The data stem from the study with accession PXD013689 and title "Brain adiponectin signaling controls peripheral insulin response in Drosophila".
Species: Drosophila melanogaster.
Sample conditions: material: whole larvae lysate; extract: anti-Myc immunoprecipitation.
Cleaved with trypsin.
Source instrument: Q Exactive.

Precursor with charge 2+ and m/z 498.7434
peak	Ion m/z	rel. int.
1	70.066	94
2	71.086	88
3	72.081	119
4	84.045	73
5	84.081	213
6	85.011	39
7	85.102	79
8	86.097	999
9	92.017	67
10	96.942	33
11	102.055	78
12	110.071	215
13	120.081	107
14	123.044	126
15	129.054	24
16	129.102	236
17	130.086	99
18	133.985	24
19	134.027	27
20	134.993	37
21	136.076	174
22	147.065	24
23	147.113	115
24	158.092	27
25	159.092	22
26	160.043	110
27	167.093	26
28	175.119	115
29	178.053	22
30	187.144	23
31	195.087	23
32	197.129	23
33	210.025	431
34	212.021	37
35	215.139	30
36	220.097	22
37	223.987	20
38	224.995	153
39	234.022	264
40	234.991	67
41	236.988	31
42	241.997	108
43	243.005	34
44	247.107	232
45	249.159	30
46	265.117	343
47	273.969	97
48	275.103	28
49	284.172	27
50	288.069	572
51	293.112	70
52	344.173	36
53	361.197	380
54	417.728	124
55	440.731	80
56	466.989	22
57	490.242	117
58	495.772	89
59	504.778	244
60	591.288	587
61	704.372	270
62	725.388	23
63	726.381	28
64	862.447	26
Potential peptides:
  EYITEWR: 99%
Matched intensity: 42%; Neutral mass: 995.472 Da
Fragment assignments:
mz,ion
84.05,immonium E-H2O
86.10,immonium L/I
102.06,a1
136.08,immonium Y
158.09,y1-NH3
159.09,immonium W
175.12,y1
187.14,internal IT-CO
197.13,internal IT-H2O
215.14,internal IT
265.12,a2
275.10,b2-H2O
293.11,b2
344.17,y2-NH3
361.20,y2
490.24,y3
591.29,y4
704.37,y5